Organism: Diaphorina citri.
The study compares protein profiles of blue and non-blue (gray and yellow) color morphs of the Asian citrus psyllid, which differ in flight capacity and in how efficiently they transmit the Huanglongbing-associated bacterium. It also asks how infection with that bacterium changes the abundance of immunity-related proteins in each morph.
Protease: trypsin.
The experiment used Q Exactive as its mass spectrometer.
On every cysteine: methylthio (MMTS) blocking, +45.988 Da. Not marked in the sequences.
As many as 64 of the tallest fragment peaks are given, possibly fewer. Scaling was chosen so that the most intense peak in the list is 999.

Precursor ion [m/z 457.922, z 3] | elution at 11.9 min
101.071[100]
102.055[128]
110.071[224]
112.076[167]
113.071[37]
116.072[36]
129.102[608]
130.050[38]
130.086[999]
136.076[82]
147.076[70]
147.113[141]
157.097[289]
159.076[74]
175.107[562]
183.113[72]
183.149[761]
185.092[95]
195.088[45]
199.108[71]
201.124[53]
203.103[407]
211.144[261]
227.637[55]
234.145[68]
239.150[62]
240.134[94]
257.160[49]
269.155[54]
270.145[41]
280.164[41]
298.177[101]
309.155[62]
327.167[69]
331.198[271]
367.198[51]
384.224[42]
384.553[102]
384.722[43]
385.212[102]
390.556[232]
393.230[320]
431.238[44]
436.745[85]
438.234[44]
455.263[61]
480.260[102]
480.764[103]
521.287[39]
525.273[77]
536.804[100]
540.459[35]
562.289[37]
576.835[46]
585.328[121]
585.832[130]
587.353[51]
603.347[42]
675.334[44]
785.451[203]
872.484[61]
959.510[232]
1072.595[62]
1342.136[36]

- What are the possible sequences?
  TTPLSSPTQKPSK, probability 99%

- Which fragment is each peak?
  y1 (147.11) | y2 (234.15) | y3 (331.20) | y5 (587.35) | y7 (785.45) | y7²⁺ (393.23) | y8 (872.48) | y8²⁺ (436.75) | y9 (959.51) | y9²⁺ (480.26) | y10 (1072.60) | y10²⁺ (536.80) | y11²⁺ (585.33) | y11³⁺ (390.56) | b2 (203.10) | b10²⁺ (521.29) | y1-H2O (129.10) | y1-NH3 (130.09) | y3-H2O²⁺ (157.10) | y7-H2O²⁺ (384.22) | b2-H2O (185.09) | a2 (175.11) | LS-H2O internal (183.11) | PL-CO internal (183.15) | TP internal (199.11) | LS internal (201.12) | PL internal (211.14) | QK internal (257.16) | PLS-H2O internal (280.16) | PLS internal (298.18) | PTQ-H2O internal (309.16) | PTQ internal (327.17) | PTQK internal (455.26) | immonium Q (101.07) | y9²⁺+i (480.76) | y11²⁺+i (585.83)